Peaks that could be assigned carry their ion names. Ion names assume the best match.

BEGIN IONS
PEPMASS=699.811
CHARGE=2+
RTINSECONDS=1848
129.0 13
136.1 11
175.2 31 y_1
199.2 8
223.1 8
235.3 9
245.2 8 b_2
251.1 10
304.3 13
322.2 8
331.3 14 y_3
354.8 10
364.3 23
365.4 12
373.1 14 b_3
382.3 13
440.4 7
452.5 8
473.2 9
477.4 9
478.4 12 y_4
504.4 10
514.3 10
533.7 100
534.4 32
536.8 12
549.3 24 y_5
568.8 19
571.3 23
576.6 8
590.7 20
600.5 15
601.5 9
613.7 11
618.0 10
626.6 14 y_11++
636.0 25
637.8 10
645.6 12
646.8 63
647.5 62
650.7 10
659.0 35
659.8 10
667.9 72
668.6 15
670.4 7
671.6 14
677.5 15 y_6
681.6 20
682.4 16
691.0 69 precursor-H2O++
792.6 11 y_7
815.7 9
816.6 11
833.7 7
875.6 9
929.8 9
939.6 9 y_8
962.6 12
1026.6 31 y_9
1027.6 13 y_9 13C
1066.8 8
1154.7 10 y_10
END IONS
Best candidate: M[Oxidation]PQSFDQAM[Oxidation]GVR (0.99)
Share of listed intensity explained: 24%; Bonds covered: 10 of 11; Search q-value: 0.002; Neutral mass: 1397.607 Da; Residues whose order the peaks leave open: G10-V11

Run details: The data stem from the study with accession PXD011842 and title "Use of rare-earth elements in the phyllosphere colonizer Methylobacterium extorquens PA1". Species sampled: Methylorubrum extorquens PA1. Experimental condition: strain: PA1; material: bacterial cells. Protease used: trypsin. Mass spectrometer Orbitrap Fusion, fragmentation HCD. Low-resolution MS/MS; allow 0.5 m/z on fragment masses.